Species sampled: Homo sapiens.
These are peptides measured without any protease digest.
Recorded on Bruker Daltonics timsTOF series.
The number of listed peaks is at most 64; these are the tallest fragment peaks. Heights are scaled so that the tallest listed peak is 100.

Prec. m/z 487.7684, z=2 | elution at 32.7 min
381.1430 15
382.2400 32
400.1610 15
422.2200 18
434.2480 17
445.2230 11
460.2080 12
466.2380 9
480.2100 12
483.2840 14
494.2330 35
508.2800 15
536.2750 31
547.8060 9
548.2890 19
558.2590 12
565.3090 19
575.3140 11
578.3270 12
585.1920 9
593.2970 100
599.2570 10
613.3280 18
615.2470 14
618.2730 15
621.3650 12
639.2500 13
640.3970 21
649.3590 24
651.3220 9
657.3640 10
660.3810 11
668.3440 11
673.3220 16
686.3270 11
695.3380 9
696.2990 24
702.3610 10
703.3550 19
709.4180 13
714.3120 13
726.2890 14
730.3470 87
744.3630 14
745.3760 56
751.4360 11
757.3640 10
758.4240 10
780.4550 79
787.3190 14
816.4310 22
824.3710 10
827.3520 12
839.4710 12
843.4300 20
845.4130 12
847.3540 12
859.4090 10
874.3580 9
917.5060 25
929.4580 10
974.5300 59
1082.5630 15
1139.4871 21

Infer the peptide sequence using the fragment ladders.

Precursor m/z 487.7684, charge 2+, neutral mass 973.522 Da.

y ions read from the C-terminal end; the starting point is water plus a proton (19.018):
y? 382.2400: +363.2222 = residues left unassigned
y? 709.4180: +327.1780 = residues left unassigned
y? 780.4550: +71.0370 = A
y? 917.5060: +137.0510 = H
End of the y ladder to MH+: 57.02 = G

With a proton (1.007) as the starting point, the b ladder from the N-terminus reads:
b? 381.1430: +380.1357 = residues left unassigned
b? 494.2330: +113.0900 = L/I
b? 593.2970: +99.0640 = V
b? 730.3470: +137.0500 = H
b? 843.4300: +113.0830 = L/I
Step from the final b ion to the whole peptide (MH+ - H2O): 113.09 = L/I

Across the two ladders, b 381.1430 to the complement of y 709.4180: 115.02 = D

GHADIVHLL, calculated mass 973.535 Da, is the peptide that was matched. The masses do not tell L from I, so that choice is not read from the ladders.

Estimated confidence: secure, 99%
Peaks accounted for:
593.30 b6+
730.35 b7+
780.46 y7+
974.53 precursor+
494.23 b5+
382.24 y3+
917.51 y8+
843.43 b8+
565.31 a6+
422.22 b8++
381.14 b4+
709.42 y6+
702.36 a7+
466.24 a5+